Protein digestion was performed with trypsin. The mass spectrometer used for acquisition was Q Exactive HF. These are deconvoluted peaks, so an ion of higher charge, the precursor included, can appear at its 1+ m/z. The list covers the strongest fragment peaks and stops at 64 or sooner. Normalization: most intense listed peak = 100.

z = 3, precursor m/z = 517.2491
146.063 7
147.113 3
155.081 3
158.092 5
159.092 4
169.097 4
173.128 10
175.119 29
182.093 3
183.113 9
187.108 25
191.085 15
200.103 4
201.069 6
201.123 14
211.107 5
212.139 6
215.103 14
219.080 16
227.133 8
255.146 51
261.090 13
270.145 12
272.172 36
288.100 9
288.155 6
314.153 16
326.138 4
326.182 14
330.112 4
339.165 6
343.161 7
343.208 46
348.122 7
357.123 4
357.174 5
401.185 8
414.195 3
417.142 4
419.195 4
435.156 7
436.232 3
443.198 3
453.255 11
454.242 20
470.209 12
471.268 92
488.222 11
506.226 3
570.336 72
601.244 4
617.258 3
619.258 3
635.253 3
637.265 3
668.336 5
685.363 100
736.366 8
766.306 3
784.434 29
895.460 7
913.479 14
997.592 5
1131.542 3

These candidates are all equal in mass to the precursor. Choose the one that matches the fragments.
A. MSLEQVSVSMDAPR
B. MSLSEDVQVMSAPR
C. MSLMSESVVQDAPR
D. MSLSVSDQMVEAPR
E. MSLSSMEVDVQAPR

E.

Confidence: very strong, 99%
Identified fragments: 158.09 (y1-NH3+), 169.10 (int. AP), 173.13 (int. SL-CO), 175.12 (y1+), 183.11 (int. SL-H2O), 187.11 (int. VD-CO), 191.09 (a2+), 200.10 (int. QA), 201.07 (b2-H2O+), 201.12 (int. SL), 215.10 (int. VD), 219.08 (b2+), 255.15 (y2-NH3+), 261.09 (int. ME), 270.15 (int. SLS-H2O), 272.17 (y2+), 288.16 (int. SLS), 314.15 (b3-H2O+), 326.18 (y3-NH3+), 330.11 (int. SME-H2O), 343.16 (int. DVQ), 343.21 (y3+), 348.12 (int. SME), 401.19 (b4-H2O+), 414.20 (int. DVQA), 419.20 (b4+), 435.16 (int. SSME), 453.26 (y4-H2O+), 454.24 (y4-NH3+), 471.27 (y4+), 488.22 (b5-H2O+), 506.23 (b5+), 570.34 (y5+), 619.26 (b6-H2O+), 637.27 (b6+), 668.34 (y6-NH3+), 685.36 (y6+), 766.31 (b7+), 784.43 (y7+), 895.46 (y8-H2O+), 913.48 (y8+), 1131.54 (y10+)